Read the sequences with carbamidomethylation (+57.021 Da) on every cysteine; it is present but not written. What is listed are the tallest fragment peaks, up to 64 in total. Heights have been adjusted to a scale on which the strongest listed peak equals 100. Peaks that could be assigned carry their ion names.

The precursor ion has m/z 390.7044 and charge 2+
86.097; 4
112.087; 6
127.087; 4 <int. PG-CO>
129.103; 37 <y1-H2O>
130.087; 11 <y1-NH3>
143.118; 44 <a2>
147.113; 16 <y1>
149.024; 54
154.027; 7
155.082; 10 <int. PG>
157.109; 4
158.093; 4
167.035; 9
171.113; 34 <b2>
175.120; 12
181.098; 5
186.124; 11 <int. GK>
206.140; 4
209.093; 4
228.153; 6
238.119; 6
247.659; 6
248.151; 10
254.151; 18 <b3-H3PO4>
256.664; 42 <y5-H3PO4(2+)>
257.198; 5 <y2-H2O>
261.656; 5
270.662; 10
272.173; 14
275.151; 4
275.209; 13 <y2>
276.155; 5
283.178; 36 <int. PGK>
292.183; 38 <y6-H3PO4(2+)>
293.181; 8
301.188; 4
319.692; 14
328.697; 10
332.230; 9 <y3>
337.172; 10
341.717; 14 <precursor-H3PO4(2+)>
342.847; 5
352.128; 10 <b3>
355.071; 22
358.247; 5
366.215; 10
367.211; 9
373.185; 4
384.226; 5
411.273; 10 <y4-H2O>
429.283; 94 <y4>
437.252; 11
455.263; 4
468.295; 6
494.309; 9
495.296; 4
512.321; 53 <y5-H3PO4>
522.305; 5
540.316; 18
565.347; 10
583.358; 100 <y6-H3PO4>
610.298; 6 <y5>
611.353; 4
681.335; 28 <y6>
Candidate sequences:
#1 VAT(ph)PGKK | 0.99
PTMs: phosphorylation on T3
Elemental formula: C31H58N9O12P
Calculated monoisotopic mass: 779.3943 Da
Explained intensity: 64%
Backbone bonds with an ion: 6 of 6
Precursor neutral mass: 779.394 Da
Residues whose order the peaks leave open: none

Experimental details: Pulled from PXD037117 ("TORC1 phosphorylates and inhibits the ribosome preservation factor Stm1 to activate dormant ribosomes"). Species listed for the study: Saccharomyces cerevisiae and Homo sapiens. Experimental condition: extract: phosphopeptides (Fe(III)-IMAC enrichment). For these measurements the instrument was Orbitrap Fusion Lumos.